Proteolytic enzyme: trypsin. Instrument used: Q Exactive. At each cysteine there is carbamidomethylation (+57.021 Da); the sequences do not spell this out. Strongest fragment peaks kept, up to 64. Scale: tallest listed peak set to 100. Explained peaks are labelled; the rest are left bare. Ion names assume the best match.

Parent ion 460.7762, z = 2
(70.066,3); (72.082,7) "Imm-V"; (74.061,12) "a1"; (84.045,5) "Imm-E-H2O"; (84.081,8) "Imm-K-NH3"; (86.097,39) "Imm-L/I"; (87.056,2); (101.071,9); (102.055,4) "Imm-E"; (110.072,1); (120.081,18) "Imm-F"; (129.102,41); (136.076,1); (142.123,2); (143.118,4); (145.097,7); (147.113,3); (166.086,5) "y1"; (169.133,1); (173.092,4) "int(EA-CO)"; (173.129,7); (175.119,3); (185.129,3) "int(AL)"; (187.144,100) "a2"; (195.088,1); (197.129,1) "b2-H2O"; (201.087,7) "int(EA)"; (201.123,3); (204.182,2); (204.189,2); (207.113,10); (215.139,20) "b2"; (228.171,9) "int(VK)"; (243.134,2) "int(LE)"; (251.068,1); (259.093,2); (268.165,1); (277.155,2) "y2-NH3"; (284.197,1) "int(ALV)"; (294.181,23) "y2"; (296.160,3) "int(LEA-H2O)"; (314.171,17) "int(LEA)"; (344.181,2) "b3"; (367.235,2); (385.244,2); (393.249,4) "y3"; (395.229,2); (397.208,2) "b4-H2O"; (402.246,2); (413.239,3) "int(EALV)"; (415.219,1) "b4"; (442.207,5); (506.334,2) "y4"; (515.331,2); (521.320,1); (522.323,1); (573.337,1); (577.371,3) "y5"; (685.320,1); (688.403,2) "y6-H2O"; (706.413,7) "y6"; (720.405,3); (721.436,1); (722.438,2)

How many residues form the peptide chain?
8 residues in total.

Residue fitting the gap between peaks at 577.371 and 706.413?
With a residue mass of 129.043, glutamate (E) matches the gap of 129.042.

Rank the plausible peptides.
1. TLEALVKF: very strong, 99%

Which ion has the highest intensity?
The peak at m/z 187.144 comes from a2, that is, the first 2 residues (TL), charge 1+, minus CO.

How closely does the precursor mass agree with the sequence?
The deviation from the calculated m/z of 460.7762 is 0.0 ppm.

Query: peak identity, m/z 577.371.
The annotation at m/z 577.371 is y5, which stands for the last 5 residues (ALVKF), charge 1+.

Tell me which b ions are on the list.
b2, b3 and b4.